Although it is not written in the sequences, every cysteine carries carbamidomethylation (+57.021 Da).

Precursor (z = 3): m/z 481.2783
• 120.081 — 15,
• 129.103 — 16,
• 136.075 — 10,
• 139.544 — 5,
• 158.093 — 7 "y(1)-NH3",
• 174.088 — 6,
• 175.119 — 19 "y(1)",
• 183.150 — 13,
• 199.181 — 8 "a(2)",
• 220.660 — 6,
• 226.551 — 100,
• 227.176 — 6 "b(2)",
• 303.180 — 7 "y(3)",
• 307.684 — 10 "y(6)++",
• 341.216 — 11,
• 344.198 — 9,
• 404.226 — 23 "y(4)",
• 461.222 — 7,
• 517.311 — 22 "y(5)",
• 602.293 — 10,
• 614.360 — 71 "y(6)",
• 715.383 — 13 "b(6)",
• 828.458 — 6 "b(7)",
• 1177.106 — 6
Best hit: ILKECALPLTGAR
Reliability: 99%
Monoisotopic mass: 1440.8123 Da
Matched intensity: 47%
Backbone bonds with an ion: 7 of 12
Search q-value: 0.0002
Residues the ladder does not order: K3-A6, G11-A12

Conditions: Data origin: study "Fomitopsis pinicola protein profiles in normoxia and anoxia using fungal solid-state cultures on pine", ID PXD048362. The sample was prepared from Fomitopsis pinicola. Enzyme used for proteolysis: trypsin. Which instrument? Orbitrap Exploris 480.